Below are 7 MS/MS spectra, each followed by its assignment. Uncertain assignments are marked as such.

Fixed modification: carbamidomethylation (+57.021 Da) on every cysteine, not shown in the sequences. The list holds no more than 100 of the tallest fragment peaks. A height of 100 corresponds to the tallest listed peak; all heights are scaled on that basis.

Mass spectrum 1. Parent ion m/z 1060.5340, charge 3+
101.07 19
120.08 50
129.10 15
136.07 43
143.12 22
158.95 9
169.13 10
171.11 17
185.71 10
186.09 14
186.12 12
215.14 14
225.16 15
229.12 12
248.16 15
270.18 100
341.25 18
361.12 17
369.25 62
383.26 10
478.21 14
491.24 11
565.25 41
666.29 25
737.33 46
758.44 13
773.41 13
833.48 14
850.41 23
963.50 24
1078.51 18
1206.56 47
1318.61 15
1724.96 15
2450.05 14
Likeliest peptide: GIVVIYDIFGYFDQTIQGADILATSDDTK picked at isotope +1 - fairly confident, 85%
PTMs: none
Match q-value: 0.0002
Order not shown by the fragments: G1-I2, I5-A19, T28-K29
Assigned peaks: Q immonium at 101.07 | F immonium at 120.08 | y1-H2O at 129.10 | Y immonium at 136.07 | a2 at 143.12 | b2 at 171.11 | int QG at 186.09 | int TI at 215.14 | int DI at 229.12 | y2 at 248.16 | b3 at 270.18 | a4 at 341.25 | b4 at 369.25 | y4 at 478.21 | int VIYD at 491.24 | y5 at 565.25 | y6 at 666.29 | y7 at 737.33 | y8 at 850.41 | y9 at 963.50 | y10 at 1078.51

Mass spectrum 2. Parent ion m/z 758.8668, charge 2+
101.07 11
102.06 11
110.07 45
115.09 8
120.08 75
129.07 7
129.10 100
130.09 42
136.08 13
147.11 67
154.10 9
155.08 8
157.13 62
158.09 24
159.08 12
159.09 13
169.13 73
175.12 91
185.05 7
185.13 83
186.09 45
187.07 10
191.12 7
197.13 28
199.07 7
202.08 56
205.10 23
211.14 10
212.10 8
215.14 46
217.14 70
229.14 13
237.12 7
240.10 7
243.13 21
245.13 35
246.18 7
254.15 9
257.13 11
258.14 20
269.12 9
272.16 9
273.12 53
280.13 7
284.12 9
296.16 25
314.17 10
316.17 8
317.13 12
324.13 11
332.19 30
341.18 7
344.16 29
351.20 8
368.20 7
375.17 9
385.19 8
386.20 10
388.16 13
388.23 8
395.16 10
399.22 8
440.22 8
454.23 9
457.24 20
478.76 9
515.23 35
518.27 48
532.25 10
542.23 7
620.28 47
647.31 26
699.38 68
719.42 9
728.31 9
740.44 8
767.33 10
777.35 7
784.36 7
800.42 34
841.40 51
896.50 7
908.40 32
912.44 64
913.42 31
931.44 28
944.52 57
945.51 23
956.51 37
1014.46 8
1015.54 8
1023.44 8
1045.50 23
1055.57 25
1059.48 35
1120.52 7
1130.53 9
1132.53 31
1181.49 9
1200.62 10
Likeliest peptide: LASNAFAGHEWGQK picked at isotope +1 - confident, 99%
PTMs: none
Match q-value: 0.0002
Order not shown by the fragments: L1-A2, G12-Q13
Assigned peaks: Q immonium at 101.07 | E immonium at 102.06 | H immonium at 110.07 | F immonium at 120.08 | y1-H2O at 129.10 | y1-NH3 at 130.09 | y1 at 147.11 | a2 at 157.13 | W immonium at 159.09 | b2 at 185.13 | b3-H2O at 254.15 | y2-NH3 at 258.14 | b3 at 272.16 | int ASN at 273.12 | int GHE at 324.13 | y3 at 332.19 | int ASNA at 344.16 | b4-H2O at 368.20 | b4 at 386.20 | int AGHE at 395.16 | b5-NH3 at 440.22 | b5 at 457.24 | y4 at 518.27 | y5 at 647.31 | y6 at 784.36 | y7 at 841.40 | y8 at 912.44 | y9 at 1059.48 | y10 at 1130.53

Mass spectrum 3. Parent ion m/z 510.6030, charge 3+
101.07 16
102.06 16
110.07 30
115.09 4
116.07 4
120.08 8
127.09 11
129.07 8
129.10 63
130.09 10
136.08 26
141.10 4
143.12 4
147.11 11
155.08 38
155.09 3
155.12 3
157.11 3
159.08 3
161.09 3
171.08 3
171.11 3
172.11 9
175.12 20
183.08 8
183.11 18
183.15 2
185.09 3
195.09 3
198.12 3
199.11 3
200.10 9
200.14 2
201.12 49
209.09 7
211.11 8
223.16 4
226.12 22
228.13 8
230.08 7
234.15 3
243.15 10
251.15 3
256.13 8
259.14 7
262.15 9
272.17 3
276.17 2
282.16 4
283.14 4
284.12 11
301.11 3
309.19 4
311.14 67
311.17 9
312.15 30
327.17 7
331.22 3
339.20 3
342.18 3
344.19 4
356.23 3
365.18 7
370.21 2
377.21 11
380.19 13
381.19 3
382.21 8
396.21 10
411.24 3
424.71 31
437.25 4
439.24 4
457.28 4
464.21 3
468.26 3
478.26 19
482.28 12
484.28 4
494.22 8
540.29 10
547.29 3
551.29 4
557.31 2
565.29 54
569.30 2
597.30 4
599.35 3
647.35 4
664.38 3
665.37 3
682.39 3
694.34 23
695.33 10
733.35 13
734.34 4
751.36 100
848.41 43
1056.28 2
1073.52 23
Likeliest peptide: INKTPGAPGESTTSR[Methyl] - leaning, 75%
Assigned peaks: E immonium at 102.06 | y1-NH3 at 172.11 | a2 at 200.14 | b2-NH3 at 211.11 | int PGA at 226.12 | b2 at 228.13 | int TPG at 256.13 | y2-NH3 at 259.14 | y2 at 276.17 | int GAPG at 283.14 | int PGE at 284.12 | int TPGA at 327.17 | b3-NH3 at 339.20 | int NKT at 344.19 | b3 at 356.23 | y3 at 377.21 | int PGAPG at 380.19 | y8^2+ at 424.71 | b4 at 457.28 | y4 at 478.26 | y5-H2O at 547.29 | y5 at 565.29 | b7-H2O at 664.38 | b7-NH3 at 665.37 | b7 at 682.39 | y6 at 694.34 | y7-H2O at 733.35 | y7-NH3 at 734.34 | y7 at 751.36 | y8 at 848.41 | y11 at 1073.52

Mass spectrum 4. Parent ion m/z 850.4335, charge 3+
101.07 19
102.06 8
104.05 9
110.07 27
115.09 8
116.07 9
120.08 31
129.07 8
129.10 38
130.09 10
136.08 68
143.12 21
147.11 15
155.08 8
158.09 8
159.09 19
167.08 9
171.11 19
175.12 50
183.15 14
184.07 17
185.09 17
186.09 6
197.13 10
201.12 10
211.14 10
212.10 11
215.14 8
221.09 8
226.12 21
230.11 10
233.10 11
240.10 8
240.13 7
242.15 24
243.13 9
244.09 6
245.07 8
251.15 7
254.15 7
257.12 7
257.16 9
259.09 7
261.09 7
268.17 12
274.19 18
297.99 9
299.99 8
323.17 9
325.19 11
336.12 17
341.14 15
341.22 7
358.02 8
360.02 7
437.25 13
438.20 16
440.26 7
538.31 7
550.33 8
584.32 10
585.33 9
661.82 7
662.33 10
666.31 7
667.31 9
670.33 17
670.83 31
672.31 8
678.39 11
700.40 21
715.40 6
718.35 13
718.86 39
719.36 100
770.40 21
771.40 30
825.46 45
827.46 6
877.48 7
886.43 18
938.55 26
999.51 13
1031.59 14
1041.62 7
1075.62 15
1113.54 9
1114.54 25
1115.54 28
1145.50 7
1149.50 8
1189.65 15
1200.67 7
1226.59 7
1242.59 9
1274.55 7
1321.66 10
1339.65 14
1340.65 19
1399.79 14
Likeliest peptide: YGDEEALQKDPINHLFQLYVR picked at isotope +1 - confident, 99%
PTMs: none
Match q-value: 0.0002
Order not shown by the fragments: Y1-G2, E4-D10, P11-I12
Assigned peaks: Q immonium at 101.07 | E immonium at 102.06 | H immonium at 110.07 | F immonium at 120.08 | Y immonium at 136.08 | y1-NH3 at 158.09 | y1 at 175.12 | b2 at 221.09 | y2-NH3 at 257.16 | y2 at 274.19 | int PIN at 325.19 | b3 at 336.12 | y3 at 437.25 | y8^2+ at 538.31 | y4 at 550.33 | y5 at 678.39 | y11^2+ at 700.40 | y6 at 825.46 | y14-NH3^2+ at 877.48 | y7 at 938.55 | y8 at 1075.62 | b10 at 1149.50 | y9 at 1189.65 | y11 at 1399.79

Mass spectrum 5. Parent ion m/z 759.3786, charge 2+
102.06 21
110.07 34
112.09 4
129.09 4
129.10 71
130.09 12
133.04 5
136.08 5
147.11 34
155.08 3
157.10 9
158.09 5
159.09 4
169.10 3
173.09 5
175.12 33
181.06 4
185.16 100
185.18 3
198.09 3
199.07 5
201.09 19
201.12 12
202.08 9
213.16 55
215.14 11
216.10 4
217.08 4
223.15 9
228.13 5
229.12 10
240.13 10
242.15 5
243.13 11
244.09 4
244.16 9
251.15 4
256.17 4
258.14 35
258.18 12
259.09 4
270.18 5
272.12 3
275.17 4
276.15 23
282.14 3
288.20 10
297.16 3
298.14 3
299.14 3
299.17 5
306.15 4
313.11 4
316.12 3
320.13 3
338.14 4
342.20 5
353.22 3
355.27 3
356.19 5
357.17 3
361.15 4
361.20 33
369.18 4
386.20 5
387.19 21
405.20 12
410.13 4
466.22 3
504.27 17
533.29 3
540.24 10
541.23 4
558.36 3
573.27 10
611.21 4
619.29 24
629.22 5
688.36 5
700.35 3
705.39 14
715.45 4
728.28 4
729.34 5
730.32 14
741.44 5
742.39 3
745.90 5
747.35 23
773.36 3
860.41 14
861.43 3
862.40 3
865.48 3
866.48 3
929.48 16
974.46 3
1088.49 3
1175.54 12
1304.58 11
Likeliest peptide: VLESNNIQDVEEK picked at isotope +1 - confident, 99%
PTMs: none
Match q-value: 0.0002
Order not shown by the fragments: V1-L2, S4-I7
Assigned peaks: E immonium at 102.06 | y1-H2O at 129.10 | y1-NH3 at 130.09 | y1 at 147.11 | a2 at 185.16 | b2 at 213.16 | y2-H2O at 258.14 | y2 at 276.15 | int SNN at 316.12 | b3 at 342.20 | int NIQ at 356.19 | int IQD at 357.17 | y3-H2O at 387.19 | y3 at 405.20 | y4 at 504.27 | y5 at 619.29 | y6-H2O at 729.34 | y6-NH3 at 730.32 | y6 at 747.35 | y10 at 1175.54 | y11 at 1304.58

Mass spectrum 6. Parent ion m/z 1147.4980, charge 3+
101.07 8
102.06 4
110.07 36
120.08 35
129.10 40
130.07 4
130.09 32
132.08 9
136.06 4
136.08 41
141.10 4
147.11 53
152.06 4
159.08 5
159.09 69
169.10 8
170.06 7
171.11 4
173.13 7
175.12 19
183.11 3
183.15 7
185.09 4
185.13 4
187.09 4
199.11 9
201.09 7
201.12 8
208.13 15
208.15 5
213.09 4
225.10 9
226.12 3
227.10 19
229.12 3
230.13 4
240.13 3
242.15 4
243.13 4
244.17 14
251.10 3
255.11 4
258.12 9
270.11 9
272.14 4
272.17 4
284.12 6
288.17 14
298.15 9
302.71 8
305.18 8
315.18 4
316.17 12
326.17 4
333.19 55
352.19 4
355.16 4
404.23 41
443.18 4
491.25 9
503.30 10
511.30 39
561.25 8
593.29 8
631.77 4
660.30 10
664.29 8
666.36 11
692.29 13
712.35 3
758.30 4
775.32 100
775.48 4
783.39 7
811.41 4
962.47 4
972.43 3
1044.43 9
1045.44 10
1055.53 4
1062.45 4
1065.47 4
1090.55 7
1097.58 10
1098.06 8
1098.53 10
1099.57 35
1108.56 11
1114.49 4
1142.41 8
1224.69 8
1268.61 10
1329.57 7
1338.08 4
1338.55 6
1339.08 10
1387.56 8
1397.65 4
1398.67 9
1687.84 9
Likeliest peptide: DRTGMMT[Phospho]PGDFASLQESHEGLSTEDYVAWK picked at isotope +2 - confident, 99%
PTMs: phosphorylation on T7
Order not shown by the fragments: D1-R2, T3-M5, T7-D10, F11-H18, G20-L21, S22-D25
Assigned peaks: Q immonium at 101.07 | E immonium at 102.06 | H immonium at 110.07 | F immonium at 120.08 | y1-H2O at 129.10 | y1-NH3 at 130.09 | Y immonium at 136.08 | y1 at 147.11 | int TG at 159.08 | W immonium at 159.09 | int GL at 171.11 | int SL-CO at 173.13 | int SL-H2O at 183.11 | int SL at 201.12 | int SH at 225.10 | int AW-CO at 230.13 | int LQ at 242.15 | b2-NH3 at 255.11 | int AW at 258.12 | int PGD at 270.11 | b2 at 272.14 | y2-H2O at 315.18 | y2-NH3 at 316.17 | y2 at 333.19 | y3 at 404.23 | y4 at 503.30 | b5 at 561.25 | b12-H3PO4^2+ at 631.77 | a6 at 664.29 | y5 at 666.36 | b6 at 692.29 | b7-H3PO4 at 775.32 | b18-H3PO4^2+ at 972.43 | b10-H3PO4 at 1044.43 | b10-H3PO4 13C at 1045.44 | b20-H3PO4^2+ at 1065.47 | y9 at 1098.53 | b10 at 1142.41 | y11 at 1268.61 | b25-H3PO4^2+ at 1338.08 | y12 at 1397.65

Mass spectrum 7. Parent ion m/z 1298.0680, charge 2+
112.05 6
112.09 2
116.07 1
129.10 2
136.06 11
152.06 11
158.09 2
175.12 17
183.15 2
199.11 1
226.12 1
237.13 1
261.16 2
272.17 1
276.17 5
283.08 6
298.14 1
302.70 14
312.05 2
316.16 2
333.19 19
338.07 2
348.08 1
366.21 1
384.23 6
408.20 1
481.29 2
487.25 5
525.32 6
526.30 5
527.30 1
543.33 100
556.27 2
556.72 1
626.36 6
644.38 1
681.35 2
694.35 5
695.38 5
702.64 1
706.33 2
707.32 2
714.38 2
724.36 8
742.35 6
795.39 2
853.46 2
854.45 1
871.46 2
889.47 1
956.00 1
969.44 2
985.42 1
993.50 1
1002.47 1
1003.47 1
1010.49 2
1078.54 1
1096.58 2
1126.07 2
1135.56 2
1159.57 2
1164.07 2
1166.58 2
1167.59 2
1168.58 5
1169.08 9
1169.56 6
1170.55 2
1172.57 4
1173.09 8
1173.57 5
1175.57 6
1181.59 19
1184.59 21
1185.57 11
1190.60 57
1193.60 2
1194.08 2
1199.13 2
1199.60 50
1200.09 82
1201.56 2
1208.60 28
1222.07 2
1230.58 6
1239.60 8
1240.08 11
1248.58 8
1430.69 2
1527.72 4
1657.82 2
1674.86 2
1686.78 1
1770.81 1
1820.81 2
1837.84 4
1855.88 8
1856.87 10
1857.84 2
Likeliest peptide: ENTSGPRPYAQTGVS[Phospho]GTST[Phospho]PIGTR picked at isotope +1 - tentative, 45%; else ENTSGPRPYAQT[Phospho]GVSGTST[Phospho]PIGTR picked at isotope +1 - doubtful, 35%
Assigned peaks for the first candidate: R-NH3 immonium at 112.09 | y1-NH3 at 158.09 | y1 at 175.12 | y2 at 276.17 | y3-NH3 at 316.16 | y3 at 333.19 | y5-H2O at 525.32 | y5-NH3 at 526.30 | y5 at 543.33 | y6-H3PO4 at 626.36 | y6-H2O at 706.33 | y6-NH3 at 707.32 | b7 at 742.35 | y9-H3PO4 at 871.46 | y9 at 969.44 | b9-NH3 at 985.42 | b9 at 1002.47 | b9 13C at 1003.47 | a11 at 1173.57 | b11 at 1201.56 | parent-H3PO4^2+ at 1248.58 | b15-H3PO4 at 1527.72

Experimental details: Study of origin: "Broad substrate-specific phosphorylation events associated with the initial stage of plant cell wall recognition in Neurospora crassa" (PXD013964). Origin (species): Neurospora crassa. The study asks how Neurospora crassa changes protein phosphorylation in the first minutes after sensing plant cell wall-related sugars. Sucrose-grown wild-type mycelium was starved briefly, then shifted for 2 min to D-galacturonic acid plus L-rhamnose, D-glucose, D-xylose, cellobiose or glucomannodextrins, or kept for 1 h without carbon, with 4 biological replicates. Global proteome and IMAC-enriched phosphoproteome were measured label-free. Cleaved with trypsin. Acquisition was done on Q Exactive.